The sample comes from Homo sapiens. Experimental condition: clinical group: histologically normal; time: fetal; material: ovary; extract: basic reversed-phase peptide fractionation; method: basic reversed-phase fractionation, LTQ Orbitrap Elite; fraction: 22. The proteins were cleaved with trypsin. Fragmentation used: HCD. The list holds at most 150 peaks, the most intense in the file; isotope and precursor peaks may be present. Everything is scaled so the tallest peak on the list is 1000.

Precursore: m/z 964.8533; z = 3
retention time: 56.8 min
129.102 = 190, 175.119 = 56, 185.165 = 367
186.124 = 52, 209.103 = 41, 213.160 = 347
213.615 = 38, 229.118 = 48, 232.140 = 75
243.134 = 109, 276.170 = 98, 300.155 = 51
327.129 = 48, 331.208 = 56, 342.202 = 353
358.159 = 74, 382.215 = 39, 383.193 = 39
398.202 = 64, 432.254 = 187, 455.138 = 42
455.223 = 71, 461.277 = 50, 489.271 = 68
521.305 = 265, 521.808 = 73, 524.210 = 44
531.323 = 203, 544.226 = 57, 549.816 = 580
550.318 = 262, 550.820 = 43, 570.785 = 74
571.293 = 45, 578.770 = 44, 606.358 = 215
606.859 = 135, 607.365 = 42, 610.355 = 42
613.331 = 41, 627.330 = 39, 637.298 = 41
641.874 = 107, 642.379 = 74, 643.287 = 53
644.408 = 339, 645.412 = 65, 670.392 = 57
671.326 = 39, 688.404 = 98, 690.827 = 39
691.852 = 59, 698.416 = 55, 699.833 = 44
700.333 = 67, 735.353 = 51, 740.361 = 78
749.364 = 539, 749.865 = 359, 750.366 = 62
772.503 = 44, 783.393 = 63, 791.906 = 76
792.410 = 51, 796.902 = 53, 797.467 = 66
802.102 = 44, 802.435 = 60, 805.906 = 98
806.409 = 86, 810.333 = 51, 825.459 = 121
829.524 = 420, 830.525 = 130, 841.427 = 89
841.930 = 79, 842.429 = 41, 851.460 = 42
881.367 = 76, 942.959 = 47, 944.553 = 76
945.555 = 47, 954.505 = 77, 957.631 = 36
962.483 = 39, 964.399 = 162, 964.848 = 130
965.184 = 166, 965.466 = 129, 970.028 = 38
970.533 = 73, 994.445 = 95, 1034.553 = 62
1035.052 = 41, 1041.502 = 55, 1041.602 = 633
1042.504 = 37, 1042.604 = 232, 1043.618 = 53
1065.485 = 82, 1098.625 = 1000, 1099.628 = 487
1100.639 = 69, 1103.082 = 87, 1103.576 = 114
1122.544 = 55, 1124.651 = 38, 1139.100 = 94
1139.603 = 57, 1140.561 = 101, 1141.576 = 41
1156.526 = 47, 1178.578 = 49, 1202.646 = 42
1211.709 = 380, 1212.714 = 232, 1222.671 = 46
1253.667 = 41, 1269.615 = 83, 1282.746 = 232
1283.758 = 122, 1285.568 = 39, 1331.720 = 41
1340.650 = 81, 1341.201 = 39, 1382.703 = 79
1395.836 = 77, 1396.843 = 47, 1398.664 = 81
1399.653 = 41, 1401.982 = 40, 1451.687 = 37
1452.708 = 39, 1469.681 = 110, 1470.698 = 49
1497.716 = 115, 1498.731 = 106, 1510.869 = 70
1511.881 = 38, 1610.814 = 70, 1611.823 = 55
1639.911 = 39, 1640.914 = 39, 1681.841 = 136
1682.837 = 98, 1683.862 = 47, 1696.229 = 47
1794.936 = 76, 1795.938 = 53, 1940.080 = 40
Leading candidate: VLEFKAHEGEIEDLALGPDGKLVTVGR
Confidence in the match: 99%
Mods: none
Chemical formula: C129H210N34O41
Calculated monoisotopic mass: 2891.5393 Da
Precursor mass error: -0.4 ppm
Observed mass: 2891.538 Da
Stretches of unproven order: V1-L2, K5-A6, G9-E10
Peak assignments: y1 175.119; a2 185.165; internal GK 186.124; internal AH 209.103; b2 213.160; internal DL 229.118; y2 232.140; internal LE 243.134; internal FK 276.170; internal GEI 300.155; internal GPDG 327.129; y3 331.208; b3 342.202; internal IED 358.159; internal LGPD 383.193; internal PDGK 398.202; y4 432.254; a4 461.277; b4 489.271; y10 2+ 521.305; y10 2+ iso1 521.808; y5 531.323; y11 2+ 549.816; y11 2+ iso1 550.318; y11 2+ iso2 550.820; b10 2+ 570.785; b10 2+ iso1 571.293; y12 2+ 606.358; y12 2+ iso1 606.859; y12 2+ iso2 607.365; internal PDGKLV 610.355; b11 2+ 627.330; y13 2+ 641.874; y13 2+ iso1 642.379; y6 644.408; y6 iso1 645.412; b6-H2O 670.392; b6 688.404; b12 2+ 691.852; y14 2+ 698.416; b13-H2O 2+ 740.361; b13 2+ 749.364; b13 2+ iso1 749.865; b13 2+ iso2 750.366; y7 772.503; b14-H2O 2+ 796.902; a7 797.467; b14 2+ 805.906; b14 2+ iso1 806.409; b7 825.459; y8 829.524; y8 iso1 830.525; b15 2+ 841.427; b15 2+ iso1 841.930; b15 2+ iso2 842.429; y9 944.553; y9 iso1 945.555; b8 954.505; precursor 3+ 964.848; precursor 3+ iso1 965.184; y19 2+ 970.028; y19 2+ iso1 970.533; y20 2+ 1034.553; y20 2+ iso1 1035.052; y10 1041.602; y10 iso1 1042.604; y11 1098.625; y11 iso1 1099.628; y11 iso2 1100.639; y21 2+ 1103.082; y21 2+ iso1 1103.576; b10-H2O 1122.544; b10 1140.561; y23 2+ 1202.646; y12 1211.709; y12 iso1 1212.714; b11 1253.667; y13 1282.746; y13 iso1 1283.758; b12 1382.703; y14 1395.836; y14 iso1 1396.843; b13 1497.716; b13 iso1 1498.731; y15 1510.869; y15 iso1 1511.881; b14 1610.814; b14 iso1 1611.823; y16 1639.911; y16 iso1 1640.914; b15 1681.841; b15 iso1 1682.837; b16 1794.936; b16 iso1 1795.938